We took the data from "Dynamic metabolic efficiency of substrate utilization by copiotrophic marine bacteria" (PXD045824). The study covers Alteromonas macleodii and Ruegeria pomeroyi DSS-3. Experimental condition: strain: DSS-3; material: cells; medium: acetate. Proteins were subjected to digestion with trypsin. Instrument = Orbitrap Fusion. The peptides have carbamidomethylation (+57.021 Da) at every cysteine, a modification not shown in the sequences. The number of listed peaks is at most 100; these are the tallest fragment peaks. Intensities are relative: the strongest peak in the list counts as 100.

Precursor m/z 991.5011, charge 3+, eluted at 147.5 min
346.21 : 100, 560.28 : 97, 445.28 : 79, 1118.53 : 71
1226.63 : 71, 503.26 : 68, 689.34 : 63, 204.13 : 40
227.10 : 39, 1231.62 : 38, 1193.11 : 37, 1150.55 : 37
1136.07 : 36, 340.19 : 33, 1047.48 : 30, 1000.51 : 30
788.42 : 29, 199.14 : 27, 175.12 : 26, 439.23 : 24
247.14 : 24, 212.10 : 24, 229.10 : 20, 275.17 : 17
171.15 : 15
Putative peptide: VVFVVDEPNVQVMDGIIAMVQEGPMAGK
How sure: 90%
Mods: none | Elemental formula: C131H214N32O40S3 | Backbone bonds with an ion: 12 of 27 | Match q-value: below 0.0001 | Protein's organism: Ruegeria pomeroyi | Measured neutral mass: 2971.481 Da
Fragment assignments:
a2 171.15
b2 199.14
y2 204.13
internal PN 212.10
internal EP 227.10
internal PM 229.10
internal VF 247.14
y3 275.17
b3 346.21
b4 445.28
y5 503.26
y6 560.28
b7 788.42
y10 1047.48
y11 1118.53
b11 1226.63
y12 1231.62